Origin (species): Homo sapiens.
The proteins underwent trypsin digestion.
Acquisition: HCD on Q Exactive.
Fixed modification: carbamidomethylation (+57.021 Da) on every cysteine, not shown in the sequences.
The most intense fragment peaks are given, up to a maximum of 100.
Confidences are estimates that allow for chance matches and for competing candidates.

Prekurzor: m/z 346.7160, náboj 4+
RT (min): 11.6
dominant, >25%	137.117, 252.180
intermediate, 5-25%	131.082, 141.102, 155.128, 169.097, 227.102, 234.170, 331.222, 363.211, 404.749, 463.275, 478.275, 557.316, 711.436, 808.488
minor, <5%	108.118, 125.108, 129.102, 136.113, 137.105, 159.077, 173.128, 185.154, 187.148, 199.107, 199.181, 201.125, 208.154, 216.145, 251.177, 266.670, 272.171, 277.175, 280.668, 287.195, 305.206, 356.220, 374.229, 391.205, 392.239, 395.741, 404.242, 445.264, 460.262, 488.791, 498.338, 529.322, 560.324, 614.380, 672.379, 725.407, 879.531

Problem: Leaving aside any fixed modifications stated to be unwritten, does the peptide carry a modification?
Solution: Yes. Modification entry: a heavy SILAC label on K1, a heavy SILAC label on R3, a heavy SILAC label on K7 and a heavy SILAC label on K11.

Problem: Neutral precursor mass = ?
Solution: 1382.835 Da, from (m/z − 1.00728) × 4.

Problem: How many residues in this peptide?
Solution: 11 residues long.

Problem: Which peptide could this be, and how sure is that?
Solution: K(+8)ER(+10)QPIK(+8)PEPK(+8) [firm]

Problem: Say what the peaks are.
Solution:
mz,ion
155.128,y1
252.180,y2
478.275,y4
614.380,y5
560.324,b4
280.668,b4^2
137.117,y1-H2O
234.170,y2-H2O
363.211,y3-H2O
460.262,y4-H2O

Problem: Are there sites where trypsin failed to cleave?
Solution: No site was missed.

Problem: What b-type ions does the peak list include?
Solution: b4.

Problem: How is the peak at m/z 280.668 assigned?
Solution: The peak at m/z 280.668 belongs to b4^2, i.e. the first 4 residues (KERQ), charge 2+.